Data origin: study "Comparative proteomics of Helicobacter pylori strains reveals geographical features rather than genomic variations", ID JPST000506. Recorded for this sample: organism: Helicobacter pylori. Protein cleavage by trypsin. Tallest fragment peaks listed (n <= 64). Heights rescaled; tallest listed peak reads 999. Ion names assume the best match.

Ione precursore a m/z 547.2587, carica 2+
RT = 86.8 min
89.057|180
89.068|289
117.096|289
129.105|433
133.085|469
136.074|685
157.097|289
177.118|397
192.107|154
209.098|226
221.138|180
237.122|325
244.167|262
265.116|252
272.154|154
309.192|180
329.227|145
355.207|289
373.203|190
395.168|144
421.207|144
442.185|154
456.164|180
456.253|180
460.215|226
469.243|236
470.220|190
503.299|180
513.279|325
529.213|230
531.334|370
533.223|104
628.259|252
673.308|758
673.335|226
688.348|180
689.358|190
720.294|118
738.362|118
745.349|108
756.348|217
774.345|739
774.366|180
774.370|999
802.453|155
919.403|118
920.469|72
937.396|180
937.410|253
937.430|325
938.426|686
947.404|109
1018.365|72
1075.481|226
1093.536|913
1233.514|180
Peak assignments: Y immonium (136.074), b2 (157.097), y3 (355.207), b4 (421.207), internal C[Carbamidomethyl]GTH (456.164), y4 (456.253), y8-18(2+) (460.215), y5 (513.279), y6 (673.308), y7-18 (756.348), y7 (774.366), y8-18 (919.403), y8 (937.410), b9 (947.404)
Suggested sequence: GVYTC[Carbamidomethyl]GTHAK 0.99
Modifications: carbamidomethylation on C5
Matched intensity: 26%
Bond coverage: 7 of 9
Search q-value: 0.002